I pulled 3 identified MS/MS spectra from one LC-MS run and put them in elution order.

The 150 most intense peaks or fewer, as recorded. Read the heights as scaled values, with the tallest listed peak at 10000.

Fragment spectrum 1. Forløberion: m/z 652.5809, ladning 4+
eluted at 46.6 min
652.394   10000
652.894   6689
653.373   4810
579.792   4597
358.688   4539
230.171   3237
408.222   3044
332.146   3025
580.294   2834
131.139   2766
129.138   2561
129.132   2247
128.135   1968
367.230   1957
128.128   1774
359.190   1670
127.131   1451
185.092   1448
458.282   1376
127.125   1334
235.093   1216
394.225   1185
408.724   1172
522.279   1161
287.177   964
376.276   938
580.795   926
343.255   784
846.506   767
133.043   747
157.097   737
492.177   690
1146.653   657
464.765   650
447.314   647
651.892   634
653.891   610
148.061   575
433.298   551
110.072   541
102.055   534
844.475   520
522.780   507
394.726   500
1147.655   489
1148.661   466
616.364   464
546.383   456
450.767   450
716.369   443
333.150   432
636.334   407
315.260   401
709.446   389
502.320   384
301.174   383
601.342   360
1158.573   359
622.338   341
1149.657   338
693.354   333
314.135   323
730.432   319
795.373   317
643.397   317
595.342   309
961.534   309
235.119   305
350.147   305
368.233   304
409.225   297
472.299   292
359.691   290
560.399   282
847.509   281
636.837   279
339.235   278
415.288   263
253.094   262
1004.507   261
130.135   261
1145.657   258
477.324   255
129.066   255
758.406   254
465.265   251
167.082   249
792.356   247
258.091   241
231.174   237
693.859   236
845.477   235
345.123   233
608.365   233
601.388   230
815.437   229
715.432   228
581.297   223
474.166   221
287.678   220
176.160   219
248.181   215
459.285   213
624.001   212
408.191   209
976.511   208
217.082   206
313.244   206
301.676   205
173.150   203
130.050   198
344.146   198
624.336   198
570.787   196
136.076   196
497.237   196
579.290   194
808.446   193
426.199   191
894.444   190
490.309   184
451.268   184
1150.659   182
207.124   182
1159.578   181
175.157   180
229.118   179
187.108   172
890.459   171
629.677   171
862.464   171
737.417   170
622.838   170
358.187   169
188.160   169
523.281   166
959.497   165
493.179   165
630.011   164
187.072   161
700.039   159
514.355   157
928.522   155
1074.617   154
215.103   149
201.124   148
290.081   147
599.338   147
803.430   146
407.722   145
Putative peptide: [TMT6plex]-HPHDVIDDINSGK[TMT6plex]VEC[Carbamidomethyl]PSE selected as M+1 - very strong
Mods: a TMT 6/10/11-plex tag on the N-terminus, a TMT 6/10/11-plex tag on K13 and carbamidomethylation on C16 | Calculated monoisotopic mass: 2605.2848 Da | Protein: Large ribosomal subunit protein uL11 (RPL12, A0A669B1F1) | Taxon: Oreochromis niloticus
What each peak is: y1 (148.061), y2 (235.093), y3 (332.146), y4 (492.177), b1 (367.230), b3 (601.342), b3^2 (301.174), b4 (716.369), b4^2 (358.688), b5 (815.437), b5^2 (408.222), b6 (928.522), b6^2 (464.765), b7^2 (522.279), b8 (1158.573), b8^2 (579.792), b9^2 (636.334), b10^2 (693.354), b13^3 (629.677), y1-H2O (130.050), y2-H2O (217.082), y3-H2O (314.135), y4-H2O (474.166), b8-H2O^2 (570.787), a1 (339.235), int(PS-CO) (157.097), int(PS-H2O) (167.082), int(PS) (185.092), int(DV-CO) (187.108), int(ID-CO) (201.124), int(PH-CO) (207.124), int(DV) (215.103), int(ID) (229.118), int(PH) (235.119), int(HD) (253.094), int(C[Carbamidomethyl]P) (258.091), int(EC[Carbamidomethyl]) (290.081), int(IDD) (344.146), int(C[Carbamidomethyl]PS) (345.123), int(PHD) (350.147), int(GK[TMT6plex]) (415.288), int(SGK[TMT6plex]) (502.320), int(GK[TMT6plex]V) (514.355), int(SGK[TMT6plex]V) (601.388), int(NSGK[TMT6plex]) (616.364), int(GK[TMT6plex]VE) (643.397), immonium E (102.055), immonium H (110.072), immonium C(cam) (133.043), intact tag (230.171), reporter ion (127.125), reporter ion (127.131), reporter ion (128.128), reporter ion (128.135), reporter ion (129.132), reporter ion (129.138), reporter ion (130.135), reporter ion (131.139), intact tag iso1 (231.174), b3^2 iso1 (301.676), y3 iso1 (333.150), b4^2 iso1 (359.190), b4^2 iso2 (359.691), b1 iso1 (368.233), b5^2 iso1 (408.724), b5^2 iso2 (409.225), b6^2 iso1 (465.265), y4 iso1 (493.179), b7^2 iso1 (522.780), b7^2 iso2 (523.281), b8^2 iso1 (580.294), b8^2 iso2 (580.795), b8^2 iso3 (581.297), b13^3 iso1 (630.011), b9^2 iso1 (636.837), b10^2 iso1 (693.859), b8 iso1 (1159.578)

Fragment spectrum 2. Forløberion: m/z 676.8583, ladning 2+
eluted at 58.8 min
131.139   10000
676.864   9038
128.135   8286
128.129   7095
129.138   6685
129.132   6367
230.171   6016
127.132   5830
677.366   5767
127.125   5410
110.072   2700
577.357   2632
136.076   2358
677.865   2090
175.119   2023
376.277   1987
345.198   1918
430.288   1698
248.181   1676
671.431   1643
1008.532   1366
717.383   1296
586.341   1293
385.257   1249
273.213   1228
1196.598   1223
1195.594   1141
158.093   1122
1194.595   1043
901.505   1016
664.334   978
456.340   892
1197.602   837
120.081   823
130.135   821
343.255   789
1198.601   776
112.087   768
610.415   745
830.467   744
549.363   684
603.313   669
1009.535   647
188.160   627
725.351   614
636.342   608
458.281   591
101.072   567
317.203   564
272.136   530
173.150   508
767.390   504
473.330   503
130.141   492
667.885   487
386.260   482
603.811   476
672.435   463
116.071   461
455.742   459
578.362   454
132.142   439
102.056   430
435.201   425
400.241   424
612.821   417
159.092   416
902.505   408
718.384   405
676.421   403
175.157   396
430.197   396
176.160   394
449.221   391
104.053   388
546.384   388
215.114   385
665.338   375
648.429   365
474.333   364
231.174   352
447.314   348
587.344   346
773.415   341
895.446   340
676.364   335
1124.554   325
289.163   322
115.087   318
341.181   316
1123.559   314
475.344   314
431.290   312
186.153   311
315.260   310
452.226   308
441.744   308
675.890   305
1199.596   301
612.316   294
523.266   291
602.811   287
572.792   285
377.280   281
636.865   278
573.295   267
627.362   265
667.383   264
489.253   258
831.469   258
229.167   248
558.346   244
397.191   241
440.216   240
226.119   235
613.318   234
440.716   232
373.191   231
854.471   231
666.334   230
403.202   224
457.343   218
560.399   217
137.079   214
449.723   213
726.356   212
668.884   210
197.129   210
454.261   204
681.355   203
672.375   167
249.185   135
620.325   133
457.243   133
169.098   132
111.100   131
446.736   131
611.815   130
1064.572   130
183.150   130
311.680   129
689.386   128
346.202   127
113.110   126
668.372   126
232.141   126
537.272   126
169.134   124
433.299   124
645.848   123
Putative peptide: [TMT6plex]-DLQMLAYGGR - strong
Mods: a TMT 6/10/11-plex tag on the N-terminus | Calculated monoisotopic mass: 1351.7121 Da | Precursor error: -7.4 ppm | Protein: Crystallin, zeta (quinone reductase) (CRYZ, I3KIK2) | Taxon: Oreochromis niloticus
What each peak is: y1 (175.119), y2 (232.141), y3 (289.163), y4 (452.226), y5 (523.266), y6 (636.342), y7 (767.390), y8 (895.446), y9 (1008.532), b1 (345.198), b2 (458.281), b3 (586.341), b4 (717.383), b5 (830.467), b6 (901.505), b7 (1064.572), y1-NH3 (158.093), y2-NH3 (215.114), y3-NH3 (272.136), y4-NH3 (435.201), a1 (317.203), a2 (430.288), a3 (558.346), a4 (689.386), prec^2 (676.864), int(LQM) (373.191), immonium Q (101.072), immonium M (104.053), immonium R-NH3 (112.087), immonium Y (136.076), intact tag (230.171), reporter ion (127.125), reporter ion (127.132), reporter ion (128.129), reporter ion (128.135), reporter ion (129.132), reporter ion (129.138), reporter ion (130.135), reporter ion (130.141), reporter ion (131.139), reporter ion iso1 (132.142), immonium Y iso1 (137.079), intact tag iso1 (231.174), b1 iso1 (346.202), a2 iso1 (431.290), b3 iso1 (587.344), prec^2 iso1 (677.366), prec^2 iso2 (677.865), b4 iso1 (718.384), b5 iso1 (831.469), b6 iso1 (902.505), y9 iso1 (1009.535)

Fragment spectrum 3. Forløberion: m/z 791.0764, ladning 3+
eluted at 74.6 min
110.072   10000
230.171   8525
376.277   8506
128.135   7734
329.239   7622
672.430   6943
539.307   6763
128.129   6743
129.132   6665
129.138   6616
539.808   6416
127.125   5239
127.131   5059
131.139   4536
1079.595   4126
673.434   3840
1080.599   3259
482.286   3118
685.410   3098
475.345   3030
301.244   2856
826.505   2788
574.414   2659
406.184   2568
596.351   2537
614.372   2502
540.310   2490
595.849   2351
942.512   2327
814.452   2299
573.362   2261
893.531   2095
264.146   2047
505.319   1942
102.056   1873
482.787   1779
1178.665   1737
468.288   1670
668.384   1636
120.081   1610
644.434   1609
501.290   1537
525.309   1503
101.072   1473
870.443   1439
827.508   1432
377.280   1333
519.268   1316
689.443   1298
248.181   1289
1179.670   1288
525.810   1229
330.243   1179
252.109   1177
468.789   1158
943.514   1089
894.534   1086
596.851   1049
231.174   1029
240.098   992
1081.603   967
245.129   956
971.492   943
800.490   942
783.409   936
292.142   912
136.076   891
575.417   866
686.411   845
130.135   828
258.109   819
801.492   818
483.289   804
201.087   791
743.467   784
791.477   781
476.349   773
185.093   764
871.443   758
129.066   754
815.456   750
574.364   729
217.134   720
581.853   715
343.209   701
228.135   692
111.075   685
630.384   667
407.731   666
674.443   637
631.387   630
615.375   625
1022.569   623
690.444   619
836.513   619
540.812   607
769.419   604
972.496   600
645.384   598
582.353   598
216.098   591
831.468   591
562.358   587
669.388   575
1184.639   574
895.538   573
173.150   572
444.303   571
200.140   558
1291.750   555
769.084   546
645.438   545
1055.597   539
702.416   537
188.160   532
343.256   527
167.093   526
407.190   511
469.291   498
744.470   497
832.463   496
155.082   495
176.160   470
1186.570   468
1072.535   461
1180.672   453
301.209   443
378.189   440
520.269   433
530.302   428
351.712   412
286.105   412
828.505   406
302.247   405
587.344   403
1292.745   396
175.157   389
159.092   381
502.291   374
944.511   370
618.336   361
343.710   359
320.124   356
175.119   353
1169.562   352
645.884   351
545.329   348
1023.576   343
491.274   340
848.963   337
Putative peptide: [TMT6plex]-AAEIAEQLENTTSDYEK[TMT6plex] selected as M+1 - very strong
Mods: a TMT 6/10/11-plex tag on the N-terminus and a TMT 6/10/11-plex tag on K17 | Calculated monoisotopic mass: 2369.2004 Da | Protein: 60 kDa heat shock protein, mitochondrial (HSPD1, I3K867) | Taxon: Oreochromis niloticus
What each peak is: y1 (376.277), y2 (505.319), y3 (668.384), y4 (783.409), y5 (870.443), y6 (971.492), y7 (1072.535), b1 (301.209), b3 (501.290), b4 (614.372), b5 (685.410), b6 (814.452), b7 (942.512), b8 (1055.597), b9 (1184.639), y8-NH3 (1169.562), immonium Q (101.072), immonium E (102.056), immonium Y (136.076), intact tag (230.171), reporter ion (127.125), reporter ion (127.131), reporter ion (128.129), reporter ion (128.135), reporter ion (129.132), reporter ion (129.138), reporter ion (130.135), reporter ion (131.139), intact tag iso1 (231.174), y1 iso1 (377.280), b3 iso1 (502.291), b4 iso1 (615.375), y3 iso1 (669.388), b5 iso1 (686.411), b6 iso1 (815.456), y5 iso1 (871.443), b7 iso1 (943.514), b7 iso2 (944.511), y6 iso1 (972.496)

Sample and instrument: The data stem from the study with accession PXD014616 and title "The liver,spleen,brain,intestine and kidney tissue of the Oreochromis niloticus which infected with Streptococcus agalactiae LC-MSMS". The sample was obtained from Oreochromis niloticus niloticus. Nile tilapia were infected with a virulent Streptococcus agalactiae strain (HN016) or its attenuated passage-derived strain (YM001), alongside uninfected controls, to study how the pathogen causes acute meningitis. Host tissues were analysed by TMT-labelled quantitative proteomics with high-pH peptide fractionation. Tissue lysis in urea/SDS, reduction, alkylation, trypsin digestion, TMT labelling, pooling, high-pH reversed-phase fractionation, then nanoLC C18 with Q Exactive MS/MS (m/z 350-1300). Conditions of this sample: fraction: 5. Digestion enzyme: trypsin. MS2 spectra: HCD, acquired on Q Exactive.